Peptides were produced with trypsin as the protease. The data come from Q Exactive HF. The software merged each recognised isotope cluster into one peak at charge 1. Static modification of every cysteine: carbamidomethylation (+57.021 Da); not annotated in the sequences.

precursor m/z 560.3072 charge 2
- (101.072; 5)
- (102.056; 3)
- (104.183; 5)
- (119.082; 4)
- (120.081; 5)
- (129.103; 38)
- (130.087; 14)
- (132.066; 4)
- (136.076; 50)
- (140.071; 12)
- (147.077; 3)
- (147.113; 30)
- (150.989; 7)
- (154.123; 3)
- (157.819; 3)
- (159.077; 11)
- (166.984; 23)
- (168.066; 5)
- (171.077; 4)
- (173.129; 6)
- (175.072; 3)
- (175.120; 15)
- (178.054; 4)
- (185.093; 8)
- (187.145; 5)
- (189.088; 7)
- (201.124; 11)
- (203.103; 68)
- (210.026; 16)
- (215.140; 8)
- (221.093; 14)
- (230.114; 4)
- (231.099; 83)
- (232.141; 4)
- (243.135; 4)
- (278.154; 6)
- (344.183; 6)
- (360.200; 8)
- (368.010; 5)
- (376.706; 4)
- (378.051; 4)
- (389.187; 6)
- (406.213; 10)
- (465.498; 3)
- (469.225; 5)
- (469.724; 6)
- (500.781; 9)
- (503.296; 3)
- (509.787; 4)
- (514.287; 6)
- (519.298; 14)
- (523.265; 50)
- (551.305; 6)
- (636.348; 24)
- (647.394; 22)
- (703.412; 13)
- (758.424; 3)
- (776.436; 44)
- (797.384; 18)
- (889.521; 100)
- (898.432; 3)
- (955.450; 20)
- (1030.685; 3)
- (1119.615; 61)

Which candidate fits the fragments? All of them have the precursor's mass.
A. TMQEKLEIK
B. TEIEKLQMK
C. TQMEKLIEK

B. The b and y ion matches total 2 for A, 10 for B and 3 for C.

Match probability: 99%
Identified fragments: [(101.072, "immonium Q"), (102.056, "immonium E"), (129.103, "y1-H2O"), (130.087, "y1-NH3"), (147.113, "y1"), (203.103, "a2"), (215.140, "int(EI-CO)"), (231.099, "b2"), (243.135, "int(EI)"), (278.154, "y2"), (344.183, "b3"), (389.187, "y3-NH3"), (406.213, "y3"), (500.781, "y8-H2O 2+"), (509.787, "y8 2+"), (519.298, "y4"), (551.305, "prec-H2O 2+"), (647.394, "y5"), (758.424, "y6-H2O"), (776.436, "y6"), (889.521, "y7"), (1119.615, "prec")]